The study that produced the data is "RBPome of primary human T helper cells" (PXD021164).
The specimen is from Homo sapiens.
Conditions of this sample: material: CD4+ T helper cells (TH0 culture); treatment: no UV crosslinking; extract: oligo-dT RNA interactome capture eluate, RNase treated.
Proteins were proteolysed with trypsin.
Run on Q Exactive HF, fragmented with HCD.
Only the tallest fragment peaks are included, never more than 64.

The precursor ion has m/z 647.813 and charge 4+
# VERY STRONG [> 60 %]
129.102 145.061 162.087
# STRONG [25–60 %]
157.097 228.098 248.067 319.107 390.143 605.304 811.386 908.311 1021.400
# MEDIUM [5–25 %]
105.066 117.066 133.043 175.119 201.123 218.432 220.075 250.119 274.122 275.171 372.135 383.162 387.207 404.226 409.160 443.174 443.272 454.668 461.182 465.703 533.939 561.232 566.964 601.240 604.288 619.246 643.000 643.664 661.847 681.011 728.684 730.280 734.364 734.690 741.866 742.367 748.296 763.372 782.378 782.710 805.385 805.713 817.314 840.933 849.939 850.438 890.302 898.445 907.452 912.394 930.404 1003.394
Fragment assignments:
* 175.119 = y1
* 443.272 = y7++
* 533.939 = y13+++
* 849.939 = y14++
* 566.964 = y14+++
* 907.452 = y15++
* 605.304 = y15+++
* 643.000 = y16+++
* 681.011 = y17+++
* 734.364 = y18+++
* 763.372 = y19+++
* 782.378 = y20+++
* 811.386 = y21+++
* 157.097 = b2
* 805.385 = b22+++
* 661.847 = y11-H2O++
* 741.866 = y12-H2O++
* 840.933 = y14-H2O++
* 898.445 = y15-H2O++
* 129.102 = a2
* 133.043 = imm(C(cam))
* 742.367 = y12-H2O++ isotope
* 782.710 = y20+++ isotope
* 805.713 = b22+++ isotope
* 850.438 = y14++ isotope
Top hit: GVSGSC[+57.0215]NIDVVC[+57.0215]PE[+57.0215]GDGRRDIIR
Posterior probability: 40%
Could also be: GVSGSC[+57.0215]NIDVVC[+57.0215]PEGD[+57.0215]GRRDIIR (confidence 25%); something else (confidence 35%)
Same sequence; the site is what is uncertain.
Neutral mass: 2587.223 Da